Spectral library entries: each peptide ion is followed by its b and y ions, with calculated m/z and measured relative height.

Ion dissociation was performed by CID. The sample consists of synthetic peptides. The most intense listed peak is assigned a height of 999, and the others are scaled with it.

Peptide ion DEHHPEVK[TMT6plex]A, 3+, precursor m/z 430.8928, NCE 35
245.077 60 b2
273.694 10 y3^2+
308.627 20 b5^2+
373.149 270 b6^2+
382.136 100 b3
386.742 999 y5^2+
422.683 160 b7^2+
447.313 420 y2
455.271 60 y6^2+
519.195 420 b4
523.801 410 y7^2+
546.381 360 y3
588.322 10 y8^2+
601.312 60 b8^2+
675.424 50 y4
745.290 40 b6
772.477 100 y5

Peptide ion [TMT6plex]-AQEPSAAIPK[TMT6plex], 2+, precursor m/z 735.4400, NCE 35
301.207 60 b1
376.276 70 y1
429.266 100 b2
473.328 999 y2
558.308 440 b3
586.413 60 y3
655.361 10 b4
657.450 60 y4
728.487 20 y5
742.393 10 b5
813.430 70 b6
815.519 20 y6
884.468 280 b7
912.572 390 y7
997.552 719 b8
1041.614 40 y8
1169.673 40 y9

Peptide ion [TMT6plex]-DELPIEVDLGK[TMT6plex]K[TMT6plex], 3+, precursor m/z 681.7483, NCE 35
345.197 80 b1
367.270 10 y2^2+
376.276 60 y1
395.781 40 y3^2+
452.323 999 y4^2+
474.240 200 b2
509.837 40 y5^2+
559.371 170 y6^2+
587.324 260 b3
623.892 40 y7^2+
728.961 230 y9^2+
733.534 20 y2
785.503 170 y10^2+
790.555 100 y3
797.461 60 b5
834.485 90 b11^2+
850.024 90 y11^2+
903.639 50 y4
926.503 120 b6
1018.666 50 y5
1025.572 30 b7
1117.734 20 y6
1140.599 250 b8
1246.777 10 y7
1253.683 10 b9
1456.914 10 y9

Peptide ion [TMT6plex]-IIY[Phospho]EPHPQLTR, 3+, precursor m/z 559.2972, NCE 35
175.119 20 y1
259.158 10 y4^2+
276.167 20 y2
307.685 80 y5^2+
343.254 50 b1
376.214 70 y6^2+
389.251 100 y3
424.741 290 y7^2+
456.338 40 b2
531.765 420 b6^2+
580.291 10 b7^2+
610.777 30 y9^2+
614.362 999 y5
644.320 30 b8^2+
667.319 60 y10^2+
699.368 30 b3
700.862 50 b9^2+
751.421 40 y6
828.411 529 b4
848.474 20 y7
925.463 50 b5
1062.522 40 b6

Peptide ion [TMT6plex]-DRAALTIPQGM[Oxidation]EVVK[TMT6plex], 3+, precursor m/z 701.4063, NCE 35
345.197 87 b1
376.276 304 y1
429.256 130 b6^2+
475.344 521 y2
485.798 391 b7^2+
534.324 391 b8^2+
566.815 999 y8^2+
574.413 304 y3
598.353 174 b9^2+
623.357 43 y9^2+
626.864 261 b10^2+
673.881 87 y10^2+
756.457 43 b5
764.903 304 b12^2+
765.942 43 y12^2+
814.437 391 b13^2+
850.491 43 y5
857.504 130 b6
863.972 174 b14^2+
879.511 130 y14^2+
907.512 174 y6
970.588 912 b7
1132.623 174 y8
1195.700 43 b9